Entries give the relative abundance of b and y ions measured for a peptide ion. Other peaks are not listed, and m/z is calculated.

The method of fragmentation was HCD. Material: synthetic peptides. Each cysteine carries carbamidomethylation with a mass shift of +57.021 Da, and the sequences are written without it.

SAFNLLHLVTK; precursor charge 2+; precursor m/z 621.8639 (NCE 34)
```
710.456 [100] [y6];
597.372 [96] [y5];
248.160 [72] [y2];
937.583 [70] [y8];
542.829 [58] [y9++];
823.540 [54] [y7];
159.076 [51] [b2];
460.313 [43] [y4];
147.113 [41] [y1];
1084.651 [36] [y9];
347.229 [35] [y3];
896.499 [29] [b8];
306.145 [26] [b3];
783.415 [26] [b7];
420.188 [25] [b4];
469.295 [23] [y8++];
533.272 [22] [b5];
995.567 [18] [b9];
578.348 [15] [y10++];
646.356 [6] [b6];
412.274 [6] [y7++];
1096.615 [5] [b10];
355.732 [2] [y6++];
299.190 [1] [y5++];
548.811 [1] [b10++]
```

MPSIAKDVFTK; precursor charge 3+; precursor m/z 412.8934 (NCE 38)
```
248.160 [100] [y2];
147.113 [82] [y1];
808.456 [80] [y7];
395.229 [77] [y3];
609.324 [58] [y5];
494.297 [51] [y4];
737.419 [37] [y6];
369.213 [31] [y6++];
1008.572 [24] [y9];
504.790 [17] [y9++];
404.732 [16] [y7++];
921.540 [14] [y8];
316.133 [7] [b3];
553.316 [7] [y10++];
461.274 [5] [y8++];
500.254 [4] [b5];
372.191 [4] [b7++];
229.101 [3] [b2]
```

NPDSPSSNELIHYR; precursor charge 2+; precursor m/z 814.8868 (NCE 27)
```
1215.612 [100] [y10];
757.865 [66] [y13++];
651.826 [54] [y11++];
475.241 [40] [y3];
414.162 [34] [b4];
608.309 [32] [y10++];
1302.644 [29] [y11];
709.339 [29] [y12++];
212.103 [25] [b2];
338.182 [17] [y2];
588.325 [15] [y4];
1118.559 [11] [y9];
1031.527 [11] [y8];
327.130 [10] [b3];
1417.671 [10] [y12];
701.409 [9] [y5];
1154.532 [8] [b11];
830.452 [8] [y6];
944.495 [8] [y7];
175.119 [7] [y1];
1291.591 [6] [b12];
1041.448 [6] [b10];
928.364 [2] [b9];
685.279 [2] [b7];
1454.655 [1] [b13];
559.783 [1] [y9++]
```

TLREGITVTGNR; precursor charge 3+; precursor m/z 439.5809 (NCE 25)
```
447.231 [100] [y4];
346.183 [30] [y3];
670.388 [29] [b6];
546.299 [29] [y5];
771.436 [27] [b7];
647.347 [15] [y6];
557.304 [10] [b5];
386.222 [9] [b7++];
224.119 [8] [y4++];
870.504 [8] [b8];
551.802 [6] [y10++];
273.653 [4] [y5++];
486.280 [4] [b9++];
371.240 [4] [b3];
324.177 [3] [y6++];
175.119 [2] [y1];
215.139 [2] [b2];
289.162 [2] [y2];
435.756 [2] [b8++];
608.344 [2] [y11++];
335.698 [1] [b6++];
500.283 [1] [b4];
279.156 [1] [b5++]
```